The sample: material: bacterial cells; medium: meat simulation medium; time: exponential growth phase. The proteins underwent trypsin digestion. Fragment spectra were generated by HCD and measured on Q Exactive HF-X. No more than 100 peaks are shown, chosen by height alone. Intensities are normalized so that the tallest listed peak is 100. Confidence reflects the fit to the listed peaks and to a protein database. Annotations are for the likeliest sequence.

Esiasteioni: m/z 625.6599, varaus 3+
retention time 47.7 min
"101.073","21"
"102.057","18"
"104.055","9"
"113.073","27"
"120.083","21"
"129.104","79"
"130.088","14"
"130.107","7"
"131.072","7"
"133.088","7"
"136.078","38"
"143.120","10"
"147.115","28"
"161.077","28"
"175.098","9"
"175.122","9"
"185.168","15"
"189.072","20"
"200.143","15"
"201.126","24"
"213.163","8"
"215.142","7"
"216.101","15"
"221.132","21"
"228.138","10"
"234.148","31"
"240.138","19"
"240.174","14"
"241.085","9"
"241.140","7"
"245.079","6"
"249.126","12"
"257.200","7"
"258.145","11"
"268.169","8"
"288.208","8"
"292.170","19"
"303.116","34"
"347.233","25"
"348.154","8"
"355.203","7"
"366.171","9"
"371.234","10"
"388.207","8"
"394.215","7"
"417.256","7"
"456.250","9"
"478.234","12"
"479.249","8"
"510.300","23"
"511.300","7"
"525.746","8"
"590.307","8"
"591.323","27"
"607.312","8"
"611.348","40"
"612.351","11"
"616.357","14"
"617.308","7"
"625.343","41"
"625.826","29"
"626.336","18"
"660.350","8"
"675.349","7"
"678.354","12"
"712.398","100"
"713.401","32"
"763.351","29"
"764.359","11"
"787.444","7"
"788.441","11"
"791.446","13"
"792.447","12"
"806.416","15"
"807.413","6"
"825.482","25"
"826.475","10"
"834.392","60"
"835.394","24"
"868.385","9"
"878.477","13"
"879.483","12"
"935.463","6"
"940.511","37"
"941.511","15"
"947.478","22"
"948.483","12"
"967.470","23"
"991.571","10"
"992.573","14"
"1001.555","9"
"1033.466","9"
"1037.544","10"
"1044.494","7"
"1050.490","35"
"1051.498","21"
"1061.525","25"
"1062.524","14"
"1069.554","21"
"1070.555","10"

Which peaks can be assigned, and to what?
101.073 (Q immonium), 102.057 (E immonium), 129.104 (y1-H2O), 130.088 (y1-NH3), 130.107 (y1-H2O 13C), 136.078 (Y immonium), 147.115 (y1), 234.148 (y2), 292.170 (b2), 347.233 (y3), 366.171 (internal-TTY), 478.234 (b4), 510.300 (y4), 511.300 (y4 13C), 525.746 (b9++), 590.307 (y10-H2O++), 591.323 (b5), 611.348 (y5), 612.351 (y5 13C), 660.350 (b6-H2O), 678.354 (b6), 712.398 (y6), 713.401 (y6 13C), 806.416 (b7), 807.413 (b7 13C), 825.482 (y7), 935.463 (b8), 940.511 (y8), 941.511 (y8 13C), 1033.466 (b9-NH3), 1050.490 (b9), 1051.498 (b9 13C), 1069.554 (y9), 1070.555 (y9 13C)

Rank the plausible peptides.
YKADLSQEDITTYLSK [confident]

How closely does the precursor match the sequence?
Using the theoretical m/z of 625.6509, one obtains an error of +14.4 ppm.

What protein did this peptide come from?
Uncharacterized protein (CKN69_01465, A0A2R7ZYL4, Carnobacterium divergens), residues 161 to 176.

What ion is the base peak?
Peak m/z 712.398 -> y6: the last 6 residues (TTYLSK), charge 1+.